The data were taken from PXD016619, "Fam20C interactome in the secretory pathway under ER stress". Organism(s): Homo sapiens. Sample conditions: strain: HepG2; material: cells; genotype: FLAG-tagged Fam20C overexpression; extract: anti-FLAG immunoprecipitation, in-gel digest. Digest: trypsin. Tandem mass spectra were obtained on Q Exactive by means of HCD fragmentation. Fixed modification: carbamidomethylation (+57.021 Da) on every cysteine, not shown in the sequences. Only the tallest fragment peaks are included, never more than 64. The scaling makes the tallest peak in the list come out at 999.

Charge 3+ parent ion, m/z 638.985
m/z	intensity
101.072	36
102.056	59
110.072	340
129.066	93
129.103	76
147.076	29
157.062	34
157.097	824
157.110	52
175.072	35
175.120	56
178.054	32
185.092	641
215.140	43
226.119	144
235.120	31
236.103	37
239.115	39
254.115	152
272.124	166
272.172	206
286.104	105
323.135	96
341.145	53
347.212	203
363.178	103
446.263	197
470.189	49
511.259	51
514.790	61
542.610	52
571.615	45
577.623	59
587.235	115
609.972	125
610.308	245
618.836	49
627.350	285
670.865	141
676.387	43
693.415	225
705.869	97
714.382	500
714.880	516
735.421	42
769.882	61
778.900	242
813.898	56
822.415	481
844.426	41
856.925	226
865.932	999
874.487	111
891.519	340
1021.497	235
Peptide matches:
- SPSSESSPQHPTPPARPR (high)
Modified residues: none
Formula: C80H127N27O28
Theoretical neutral mass: 1913.9344 Da
Protein: Dual specificity mitogen-activated protein kinase kinase 7 (MAP2K7, O14733)
Location: 55-72
Taxon: Homo sapiens
Precursor neutral mass: 1913.933 Da
What each peak is:
101.072	36	immonium Q
102.056	59	immonium E
110.072	340	immonium H
129.066	93	?
129.103	76	?
147.076	29	SS-CO internal
157.062	34	SS-H2O internal
157.097	824	a2
157.110	52	y1-H2O
175.072	35	SS internal
175.120	56	y1
178.054	32	?
185.092	641	b2
215.140	43	?
226.119	144	PQ internal
235.120	31	HP internal
236.103	37	?
239.115	39	?
254.115	152	b3-H2O
272.124	166	b3
272.172	206	y2
286.104	105	?
323.135	96	?
341.145	53	b4-H2O
347.212	203	y6²⁺
363.178	103	PQH internal
446.263	197	y8²⁺
470.189	49	b5-H2O
511.259	51	?
514.790	61	y9²⁺
542.610	52	?
571.615	45	?
577.623	59	y16³⁺
587.235	115	?
609.972	125	y17³⁺
610.308	245	y17³⁺ 13C
618.836	49	y11-NH3²⁺
627.350	285	y11²⁺
670.865	141	y12²⁺
676.387	43	y6-NH3
693.415	225	y6
705.869	97	y13-NH3²⁺
714.382	500	y13²⁺
714.880	516	y13²⁺ 13C
735.421	42	?
769.882	61	?
778.900	242	y14²⁺
813.898	56	y15-NH3²⁺
822.415	481	y15²⁺
844.426	41	?
856.925	226	y16-H2O²⁺
865.932	999	y16²⁺
874.487	111	y8-NH3
891.519	340	y8
1021.497	235	?